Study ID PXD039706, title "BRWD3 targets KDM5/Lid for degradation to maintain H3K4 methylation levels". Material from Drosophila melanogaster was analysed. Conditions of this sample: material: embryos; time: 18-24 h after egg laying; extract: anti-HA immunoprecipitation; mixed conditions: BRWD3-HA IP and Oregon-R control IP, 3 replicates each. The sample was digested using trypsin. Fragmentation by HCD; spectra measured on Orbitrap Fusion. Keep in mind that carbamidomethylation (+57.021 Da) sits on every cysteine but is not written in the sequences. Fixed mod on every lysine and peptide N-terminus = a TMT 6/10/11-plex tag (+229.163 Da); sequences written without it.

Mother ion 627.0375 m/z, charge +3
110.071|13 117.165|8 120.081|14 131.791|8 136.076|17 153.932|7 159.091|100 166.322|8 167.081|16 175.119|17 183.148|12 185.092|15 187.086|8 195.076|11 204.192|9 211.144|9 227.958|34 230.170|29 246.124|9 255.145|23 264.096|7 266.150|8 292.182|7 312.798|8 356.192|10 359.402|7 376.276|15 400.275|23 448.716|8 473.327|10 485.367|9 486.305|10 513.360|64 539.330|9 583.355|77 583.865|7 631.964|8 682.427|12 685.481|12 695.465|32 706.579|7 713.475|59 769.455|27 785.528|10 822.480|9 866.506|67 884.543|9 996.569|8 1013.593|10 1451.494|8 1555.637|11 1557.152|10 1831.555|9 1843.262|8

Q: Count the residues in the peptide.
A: 15 residues in total.

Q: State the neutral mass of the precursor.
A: Neutral mass: 1878.091 Da; formula: (m/z − 1.00728) × 3.

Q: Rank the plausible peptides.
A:
#1 GLLLSWNPSVPLTPR (very strong)

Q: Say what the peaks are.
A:
ion	m/z
immonium W	159.091
y5	583.355
y8	866.506
b3	513.360
b5	713.475
b5-H2O	695.465
intact tag	230.170
y7	769.455
y2-NH3	255.145
b2	400.275
y1	175.119
int PS-H2O	167.081
int PS	185.092
a5	685.481
y6	682.427
int PL-CO	183.148
y4	486.305
b7	1013.593
y3-NH3	356.192
a3	485.367
int PL	211.144
b7-NH3	996.569
y5²⁺	292.182